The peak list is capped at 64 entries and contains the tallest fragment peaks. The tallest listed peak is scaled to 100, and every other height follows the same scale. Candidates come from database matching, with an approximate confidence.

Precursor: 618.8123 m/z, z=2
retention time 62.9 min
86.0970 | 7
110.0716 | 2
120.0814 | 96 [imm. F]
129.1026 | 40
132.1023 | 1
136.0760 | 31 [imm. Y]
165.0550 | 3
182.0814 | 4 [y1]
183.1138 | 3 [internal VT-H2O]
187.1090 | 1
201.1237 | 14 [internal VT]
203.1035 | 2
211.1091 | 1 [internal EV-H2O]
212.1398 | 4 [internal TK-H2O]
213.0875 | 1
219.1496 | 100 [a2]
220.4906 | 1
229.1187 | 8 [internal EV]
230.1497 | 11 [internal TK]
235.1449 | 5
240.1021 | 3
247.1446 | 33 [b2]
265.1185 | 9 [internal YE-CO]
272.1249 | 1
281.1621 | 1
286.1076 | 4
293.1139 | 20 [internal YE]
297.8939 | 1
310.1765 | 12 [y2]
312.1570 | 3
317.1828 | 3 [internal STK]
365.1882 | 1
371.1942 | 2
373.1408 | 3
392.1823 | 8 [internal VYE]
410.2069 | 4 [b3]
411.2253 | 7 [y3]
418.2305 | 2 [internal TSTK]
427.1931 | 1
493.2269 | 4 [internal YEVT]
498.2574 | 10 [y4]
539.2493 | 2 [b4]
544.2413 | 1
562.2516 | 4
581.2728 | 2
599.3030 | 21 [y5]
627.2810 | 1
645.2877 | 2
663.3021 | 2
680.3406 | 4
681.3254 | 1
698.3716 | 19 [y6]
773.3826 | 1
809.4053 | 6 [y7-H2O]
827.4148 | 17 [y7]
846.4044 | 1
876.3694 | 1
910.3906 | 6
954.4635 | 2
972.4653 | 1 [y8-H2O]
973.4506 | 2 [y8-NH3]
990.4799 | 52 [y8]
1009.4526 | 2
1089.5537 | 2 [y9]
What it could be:
1) FVYEVTSTKY (confident)
Elemental formula: C59H85N11O18 | Mass error: +2.1 ppm | Explained intensity: 82% | Backbone bonds with an ion: 9 of 9 | Species: Homo sapiens | Residues the ladder does not order: none

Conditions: The sample was prepared from Homo sapiens. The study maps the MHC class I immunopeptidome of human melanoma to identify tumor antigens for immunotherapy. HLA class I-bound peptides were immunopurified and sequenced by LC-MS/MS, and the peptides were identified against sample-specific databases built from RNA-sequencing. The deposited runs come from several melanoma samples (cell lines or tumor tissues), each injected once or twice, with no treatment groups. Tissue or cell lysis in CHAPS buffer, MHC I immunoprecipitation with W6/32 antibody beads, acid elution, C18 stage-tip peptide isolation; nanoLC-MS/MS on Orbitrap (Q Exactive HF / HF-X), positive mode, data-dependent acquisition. Recorded for this sample: extract: MHC class I immunoprecipitated peptides. Measurement was carried out with no protease digestion.